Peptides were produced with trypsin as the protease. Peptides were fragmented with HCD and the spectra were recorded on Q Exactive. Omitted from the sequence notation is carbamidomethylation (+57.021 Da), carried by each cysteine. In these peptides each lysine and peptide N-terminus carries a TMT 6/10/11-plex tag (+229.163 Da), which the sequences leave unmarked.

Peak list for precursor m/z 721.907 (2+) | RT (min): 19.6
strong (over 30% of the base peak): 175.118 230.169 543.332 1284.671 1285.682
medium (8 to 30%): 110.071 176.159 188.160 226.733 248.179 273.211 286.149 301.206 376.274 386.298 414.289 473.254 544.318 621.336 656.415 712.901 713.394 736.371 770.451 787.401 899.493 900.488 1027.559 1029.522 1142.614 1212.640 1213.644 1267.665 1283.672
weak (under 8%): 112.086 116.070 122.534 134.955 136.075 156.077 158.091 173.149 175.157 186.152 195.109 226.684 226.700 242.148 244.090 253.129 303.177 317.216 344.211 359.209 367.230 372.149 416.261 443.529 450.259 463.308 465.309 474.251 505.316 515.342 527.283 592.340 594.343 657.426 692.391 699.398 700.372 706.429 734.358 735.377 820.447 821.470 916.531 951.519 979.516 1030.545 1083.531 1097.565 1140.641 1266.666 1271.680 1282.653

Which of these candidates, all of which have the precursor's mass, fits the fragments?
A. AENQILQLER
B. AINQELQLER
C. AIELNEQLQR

C fits best. Count of matched b and y ions: 4 for A, 7 for B and 16 for C.

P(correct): 99%
Peak labels: 112.086: imm(R-17), 158.091: y1-17, 175.118: y1, 230.169: intact tag, 273.211: a1, 286.149: y2-17, 301.206: b1, 303.177: y2, 372.149: internal-NEQ, 386.298: a2, 414.289: b2, 416.261: y3, 515.342: a3, 543.332: b3, 544.318: y4, 656.415: b4, 657.426: b4 isotope, 712.901: precursor-18^2, 713.394: precursor-17^2, 770.451: b5, 787.401: y6, 899.493: b6, 900.488: y7, 1027.559: b7, 1029.522: y8, 1140.641: b8, 1142.614: y9